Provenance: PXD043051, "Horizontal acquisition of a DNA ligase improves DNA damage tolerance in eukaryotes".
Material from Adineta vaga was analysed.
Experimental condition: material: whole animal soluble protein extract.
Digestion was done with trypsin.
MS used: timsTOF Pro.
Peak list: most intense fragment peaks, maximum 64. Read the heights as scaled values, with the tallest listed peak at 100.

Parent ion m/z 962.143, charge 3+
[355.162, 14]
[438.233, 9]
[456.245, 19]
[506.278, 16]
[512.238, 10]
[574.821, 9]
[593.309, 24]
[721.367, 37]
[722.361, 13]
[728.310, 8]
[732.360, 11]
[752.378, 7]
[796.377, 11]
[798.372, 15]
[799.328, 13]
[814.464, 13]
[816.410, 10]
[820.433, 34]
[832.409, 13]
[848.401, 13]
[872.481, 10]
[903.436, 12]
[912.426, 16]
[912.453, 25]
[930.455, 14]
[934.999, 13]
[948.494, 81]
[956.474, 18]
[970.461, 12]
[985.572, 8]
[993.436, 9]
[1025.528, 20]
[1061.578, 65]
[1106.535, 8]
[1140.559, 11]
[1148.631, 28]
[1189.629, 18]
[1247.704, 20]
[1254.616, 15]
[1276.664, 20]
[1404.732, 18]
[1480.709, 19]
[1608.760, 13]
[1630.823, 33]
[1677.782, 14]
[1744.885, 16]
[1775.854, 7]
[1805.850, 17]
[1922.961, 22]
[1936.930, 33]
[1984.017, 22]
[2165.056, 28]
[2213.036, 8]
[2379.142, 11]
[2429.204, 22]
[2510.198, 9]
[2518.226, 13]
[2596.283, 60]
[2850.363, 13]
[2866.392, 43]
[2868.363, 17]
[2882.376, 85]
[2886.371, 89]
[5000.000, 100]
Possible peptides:
#1 TGPLSPMDIIDNPEQSQIQVQSSLMR (prob. 0.99)
Elemental formula: C121H202N34O43S2; Monoisotopic mass: 2883.4106 Da; Intensity explained: 44%; Backbone bonds with an ion: 14 of 25; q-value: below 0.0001; Neutral mass: 2883.407 Da
Fragment annotation: y4 (506.278); y5 (593.309); y6 (721.367); y7 (820.433); y8 (948.494); y9 (1061.578); y10 (1189.629); y11 (1276.664); y12 (1404.732); y14 (1630.823); y15 (1744.885); y16++ (930.455); y21 (2429.204); b5 (456.245); b9 (912.453); b10 (1025.528); b11 (1140.559); b12 (1254.616); b14 (1480.709); b15 (1608.760); b18 (1936.930); b22 (2379.142); b5-H2O (438.233); b16-H2O (1677.782); b17-H2O (1805.850); parent-NH3+++ (956.474); internal PEQ (355.162)